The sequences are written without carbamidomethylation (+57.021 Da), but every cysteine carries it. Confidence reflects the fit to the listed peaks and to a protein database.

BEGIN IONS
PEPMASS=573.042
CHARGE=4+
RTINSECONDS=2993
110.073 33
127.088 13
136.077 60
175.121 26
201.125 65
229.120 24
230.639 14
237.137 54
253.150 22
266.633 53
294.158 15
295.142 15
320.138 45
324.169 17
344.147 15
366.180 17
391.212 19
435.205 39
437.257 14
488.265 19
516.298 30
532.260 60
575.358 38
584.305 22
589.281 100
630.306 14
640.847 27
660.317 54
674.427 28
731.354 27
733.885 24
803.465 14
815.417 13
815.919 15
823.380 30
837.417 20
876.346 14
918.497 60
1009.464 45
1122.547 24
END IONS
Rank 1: VHGPPQDLSVHLWYAGPMER
Posterior probability: 99%
Alternatives: none
PTMs: none
Chemical formula: C104H153N29O28S
Monoisotopic mass: 2288.1161 Da
Intensity explained: 76%
Bonds covered: 15 of 19
Measured neutral mass: 2288.139 Da
Labelled peaks: 110.073 = immonium H | 136.077 = immonium Y | 175.121 = y1 | 201.125 = int(LS) | 229.120 = int(DL) | 237.137 = b2 | 266.633 = y4^2 | 294.158 = b3 | 295.142 = y5^2 | 324.169 = int(SVH) | 366.180 = b7^2 | 391.212 = b4 | 435.205 = y3 | 437.257 = int(LSVH) | 488.265 = b5 | 532.260 = y4 | 584.305 = b11^2 | 589.281 = y5 | 630.306 = y10^2 | 640.847 = b12^2 | 660.317 = y6 | 731.354 = b7 | 733.885 = b13^2 | 815.417 = b14^2 | 815.919 = b14^2 M+1 | 823.380 = y7 | 837.417 = y14^2 | 1009.464 = y8 | 1122.547 = y9

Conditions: Origin (species): Homo sapiens. MS/MS fragmentation: HCD.